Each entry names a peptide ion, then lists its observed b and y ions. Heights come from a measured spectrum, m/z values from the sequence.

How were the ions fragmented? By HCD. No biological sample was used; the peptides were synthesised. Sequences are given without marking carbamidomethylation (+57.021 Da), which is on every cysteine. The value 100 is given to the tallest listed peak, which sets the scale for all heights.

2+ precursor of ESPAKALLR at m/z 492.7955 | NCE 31
855.54=1 "y(8)"; 810.47=1 "b(8)"; 768.51=21 "y(7)"; 697.39=1 "b(7)"
671.46=13 "y(6)"; 600.42=18 "y(5)"; 584.30=1 "b(6)"; 472.32=25 "y(4)"
428.27=22 "y(8)++"; 401.29=7 "y(3)"; 385.17=1 "b(4)"; 384.76=100 "y(7)++"
336.23=3 "y(6)++"; 314.13=1 "b(3)"; 300.71=4 "y(5)++"; 288.20=3 "y(2)"
217.08=4 "b(2)"; 175.12=6 "y(1)"

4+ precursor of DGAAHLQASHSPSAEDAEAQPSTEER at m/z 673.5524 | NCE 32
1075.49=6 "b(11)"; 988.46=5 "b(10)"; 923.40=5 "b(19)++"; 917.43=7 "y(8)"
887.89=31 "b(18)++"; 851.40=3 "b(9)"; 846.40=7 "y(7)"; 823.36=29 "b(17)++"
787.85=49 "b(16)++"; 764.37=5 "b(8)"; 730.33=17 "b(15)++"; 718.34=100 "y(6)"
665.81=5 "b(14)++"; 630.29=8 "b(13)++"; 621.28=16 "y(5)"; 586.78=2 "b(12)++"
565.27=4 "b(6)"; 538.25=4 "b(11)++"; 534.25=7 "y(4)"; 525.57=3 "b(16)+++"
452.19=7 "b(5)"; 433.20=3 "y(3)"; 359.67=25 "y(6)++"; 304.16=8 "y(2)"
175.12=7 "y(1)"

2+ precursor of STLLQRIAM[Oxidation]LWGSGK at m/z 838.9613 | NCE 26
1473.79=12 "b(13)"; 1386.76=11 "b(12)"; 1329.73=71 "b(11)"; 1143.66=67 "b(10)"
1030.57=23 "b(9)"; 883.54=43 "b(8)"; 812.50=12 "b(7)"; 794.39=24 "y(7)"
699.41=8 "b(6)"; 647.35=37 "y(6)"; 631.84=8 "y(11)++"; 572.33=10 "b(10)++"
534.27=62 "y(5)"; 348.19=100 "y(4)"; 291.17=31 "y(3)"; 204.13=39 "y(2)"
147.11=10 "y(1)"